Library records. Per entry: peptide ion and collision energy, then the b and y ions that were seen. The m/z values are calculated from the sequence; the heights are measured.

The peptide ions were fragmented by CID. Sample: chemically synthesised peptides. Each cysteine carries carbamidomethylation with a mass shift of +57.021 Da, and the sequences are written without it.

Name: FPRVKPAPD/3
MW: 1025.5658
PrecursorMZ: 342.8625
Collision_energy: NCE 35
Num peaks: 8
134.045 3 y1
231.098 8 y2
314.700 3 b5++
363.227 7 b6++
391.730 3 y7++
399.187 44 y4
440.256 100 y8++
447.271 14 b8++

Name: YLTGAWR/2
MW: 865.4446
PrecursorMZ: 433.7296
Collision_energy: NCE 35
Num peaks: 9
175.119 1 y1
277.155 38 b2
295.656 1 y5++
361.198 3 y2
378.202 8 b3
489.257 13 y4
506.261 1 b5
590.305 100 y5
703.389 2 y6

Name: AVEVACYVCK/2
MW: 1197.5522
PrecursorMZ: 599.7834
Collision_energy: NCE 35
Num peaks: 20
171.113 4 b2
300.155 35 b3
307.143 46 y2
365.157 3 y5++
399.224 33 b4
400.675 15 y6++
406.212 27 y3
450.209 3 y7++
470.261 46 b5
514.731 65 y8++
564.265 15 y9++
569.275 39 y4
630.292 13 b6
729.306 71 y5
793.355 24 b7
800.343 100 y6
892.423 56 b8
899.411 62 y7
1028.454 49 y8
1052.454 34 b9